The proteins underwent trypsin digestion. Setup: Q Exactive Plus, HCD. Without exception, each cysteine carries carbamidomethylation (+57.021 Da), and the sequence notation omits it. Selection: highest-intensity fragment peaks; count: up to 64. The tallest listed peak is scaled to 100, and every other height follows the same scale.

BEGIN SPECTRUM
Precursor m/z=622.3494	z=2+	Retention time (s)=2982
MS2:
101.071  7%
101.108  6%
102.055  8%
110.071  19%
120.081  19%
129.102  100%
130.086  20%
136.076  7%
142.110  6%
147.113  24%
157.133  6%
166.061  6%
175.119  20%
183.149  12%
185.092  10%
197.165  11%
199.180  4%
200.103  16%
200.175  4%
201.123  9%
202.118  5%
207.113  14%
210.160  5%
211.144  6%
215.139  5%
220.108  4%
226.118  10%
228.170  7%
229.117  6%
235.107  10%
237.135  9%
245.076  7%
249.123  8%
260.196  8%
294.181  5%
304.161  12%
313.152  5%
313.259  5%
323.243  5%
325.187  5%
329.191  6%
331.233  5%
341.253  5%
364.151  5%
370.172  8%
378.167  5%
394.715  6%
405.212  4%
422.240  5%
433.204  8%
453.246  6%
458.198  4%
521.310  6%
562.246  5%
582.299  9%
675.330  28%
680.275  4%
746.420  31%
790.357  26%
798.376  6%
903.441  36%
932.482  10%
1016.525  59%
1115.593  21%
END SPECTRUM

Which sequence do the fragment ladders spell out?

The precursor at m/z 622.3494, charge 2+, has a neutral mass of 1242.684 Da.

Starting from water plus a proton (19.018), the y series reads from the C-terminus:
y1 175.119: +156.101 = R
y2 304.161: +129.042 = E
y3 433.204: +129.043 = E
y4 562.246: +129.042 = E
y5 675.330: +113.084 = L/I
y6 790.357: +115.027 = D
y7 903.441: +113.084 = L/I
y8 1016.525: +113.084 = L/I
y9 1115.593: +99.068 = V
Remaining mass between the last y ion and MH+: 128.10 = K

b series, read from the N-terminus, beginning at a proton (1.007):
b2 228.170: +227.163 = a gap (could be K + V, in either order)
b3 341.253: +113.083 = L/I

The peptide assignment is KVILDLEEER, for which the calculated mass is 1242.682 Da. Note that the steps do not separate L from I.

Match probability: 99%
Explained peaks: y1 (175.119), y2 (304.161), y3 (433.204), y4 (562.246), y5 (675.330), y6 (790.357), y7 (903.441), y8 (1016.525), y9 (1115.593), b2 (228.170), b3 (341.253), b2-H2O (210.160), b2-NH3 (211.144), b3-H2O (323.243), a1 (101.108), a2 (200.175), a3 (313.259), immonium E (102.055)